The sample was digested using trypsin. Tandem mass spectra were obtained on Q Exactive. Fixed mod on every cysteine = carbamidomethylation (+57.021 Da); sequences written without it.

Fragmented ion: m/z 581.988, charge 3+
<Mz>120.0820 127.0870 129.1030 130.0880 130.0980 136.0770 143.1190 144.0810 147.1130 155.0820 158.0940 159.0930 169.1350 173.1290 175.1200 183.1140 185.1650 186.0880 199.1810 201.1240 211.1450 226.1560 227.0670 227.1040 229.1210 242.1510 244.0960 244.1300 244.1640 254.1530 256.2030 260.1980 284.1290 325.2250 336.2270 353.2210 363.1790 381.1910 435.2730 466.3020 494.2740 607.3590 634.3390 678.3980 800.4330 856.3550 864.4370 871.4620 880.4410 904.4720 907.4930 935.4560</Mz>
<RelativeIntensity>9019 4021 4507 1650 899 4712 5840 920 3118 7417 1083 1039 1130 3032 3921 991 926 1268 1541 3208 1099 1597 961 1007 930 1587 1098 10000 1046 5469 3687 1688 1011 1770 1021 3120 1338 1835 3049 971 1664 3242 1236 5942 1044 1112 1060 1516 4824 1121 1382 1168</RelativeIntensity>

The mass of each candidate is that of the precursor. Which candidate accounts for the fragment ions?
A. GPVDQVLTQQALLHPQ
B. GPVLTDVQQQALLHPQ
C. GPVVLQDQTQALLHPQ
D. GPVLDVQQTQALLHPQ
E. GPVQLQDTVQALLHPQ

The answer is GPVVLQDQTQALLHPQ, option C.

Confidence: 0.99
Peak labels: [(127.0870, "a2"), (155.0820, "b2"), (226.1560, "a3"), (227.1040, "y2-NH3"), (244.1300, "y2"), (254.1530, "b3"), (325.2250, "a4"), (353.2210, "b4"), (363.1790, "y3-H2O"), (381.1910, "y3"), (435.2730, "int(ALLH)"), (466.3020, "b5"), (494.2740, "y4"), (607.3590, "y5"), (678.3980, "y6"), (907.4930, "y8")]